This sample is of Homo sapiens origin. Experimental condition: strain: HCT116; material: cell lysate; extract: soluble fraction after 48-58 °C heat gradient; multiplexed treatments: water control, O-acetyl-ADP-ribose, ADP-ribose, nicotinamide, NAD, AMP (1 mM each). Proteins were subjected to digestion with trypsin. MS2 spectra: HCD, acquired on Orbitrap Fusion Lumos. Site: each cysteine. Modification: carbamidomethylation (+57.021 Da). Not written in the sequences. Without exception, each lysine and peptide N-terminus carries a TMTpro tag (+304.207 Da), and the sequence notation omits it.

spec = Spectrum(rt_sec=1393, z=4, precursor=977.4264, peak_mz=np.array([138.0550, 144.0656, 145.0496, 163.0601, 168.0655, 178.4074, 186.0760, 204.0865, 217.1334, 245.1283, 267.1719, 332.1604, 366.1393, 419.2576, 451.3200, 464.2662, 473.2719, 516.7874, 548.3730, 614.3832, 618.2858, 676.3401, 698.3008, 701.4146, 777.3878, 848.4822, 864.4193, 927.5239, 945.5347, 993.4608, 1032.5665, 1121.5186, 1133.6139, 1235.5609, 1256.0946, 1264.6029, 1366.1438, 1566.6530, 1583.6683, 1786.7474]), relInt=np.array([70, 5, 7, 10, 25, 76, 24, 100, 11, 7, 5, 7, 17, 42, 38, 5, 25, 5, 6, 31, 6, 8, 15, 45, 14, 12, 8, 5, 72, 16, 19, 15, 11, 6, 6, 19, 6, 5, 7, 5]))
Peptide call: NPCTSEQN(+1378.48)CTSPFSYK - probable
Theoretical neutral mass: 3905.6725 Da; Mass error: +1.0 ppm; Backbone bonds with an ion: 14 of 15; Protein match: Integrin beta-1 (ITGB1, P05556); Protein positions: 205-220; Species: Homo sapiens
Peak annotations:
- HexNAc fragment oxonium, 138.0550
- HexNAc fragment oxonium, 144.0656
- HexNAc-2H2O oxonium, 168.0655
- HexNAc-H2O oxonium, 186.0760
- HexNAc oxonium, 204.0865
- internal PF-CO, 217.1334
- internal PF, 245.1283
- internal SPF, 332.1604
- HexHexNAc oxonium, 366.1393
- b1, 419.2576
- y1, 451.3200
- y5-H2O²⁺, 464.2662
- y5²⁺, 473.2719
- y6²⁺, 516.7874
- y2, 614.3832
- b3, 676.3401
- y3, 701.4146
- b4, 777.3878
- y4, 848.4822
- b5, 864.4193
- y5-H2O, 927.5239
- y5, 945.5347
- b6, 993.4608
- y6, 1032.5665
- b7, 1121.5186
- y7, 1133.6139
- b8, 1235.5609
- Y0²⁺, 1264.6029
- Y1²⁺, 1366.1438
- b11-NH3, 1566.6530
- b11, 1583.6683